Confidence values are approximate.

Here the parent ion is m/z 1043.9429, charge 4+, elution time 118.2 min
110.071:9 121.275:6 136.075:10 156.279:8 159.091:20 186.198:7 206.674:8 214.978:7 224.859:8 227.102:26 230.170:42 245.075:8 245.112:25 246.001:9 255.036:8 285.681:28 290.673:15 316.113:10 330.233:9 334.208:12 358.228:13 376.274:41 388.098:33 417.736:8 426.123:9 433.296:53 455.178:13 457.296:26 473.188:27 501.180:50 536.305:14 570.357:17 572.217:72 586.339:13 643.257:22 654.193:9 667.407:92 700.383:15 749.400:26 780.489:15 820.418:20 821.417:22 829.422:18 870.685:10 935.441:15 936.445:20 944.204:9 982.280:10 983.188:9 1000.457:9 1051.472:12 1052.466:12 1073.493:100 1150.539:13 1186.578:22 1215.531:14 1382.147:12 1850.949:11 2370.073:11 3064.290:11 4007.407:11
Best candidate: (+229.16)-GAVENEEDLPELS(+79.97)DS(+79.97)GDEAAWEDEDDADLPHGK(+229.16) (confidence 90%)
Modified residues: a TMT 6/10/11-plex tag on the N-terminus, phosphorylation on S13, phosphorylation on S15 and a TMT 6/10/11-plex tag on K33; Theoretical neutral mass: 4171.7350 Da; Error: +1.8 ppm; Matched intensity: 49%; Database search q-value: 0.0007; Protein's organism: Homo sapiens
Peaks accounted for: 110.071 [immonium H] | 159.091 [immonium W] | 227.102 [internal PE] | 230.170 [tag ion] | 245.075 [internal ED] | 285.681 [y3^2] | 316.113 [internal DEA] | 330.233 [a2] | 334.208 [y4^2] | 358.228 [b2] | 376.274 [y1] | 433.296 [y2] | 457.296 [b3] | 570.357 [y3] | 586.339 [b4] | 667.407 [y4] | 700.383 [b5] | 780.489 [y5] | 829.422 [b6] | 1073.493 [b8] | 1186.578 [b9]

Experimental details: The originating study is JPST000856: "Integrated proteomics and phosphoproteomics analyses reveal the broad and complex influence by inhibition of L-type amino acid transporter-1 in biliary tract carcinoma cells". The sample comes from Homo sapiens. The sample: strain: HuCCT1; material: biliary tract cancer cells; extract: whole proteome. Digested with trypsin. The peptides were measured on Q Exactive.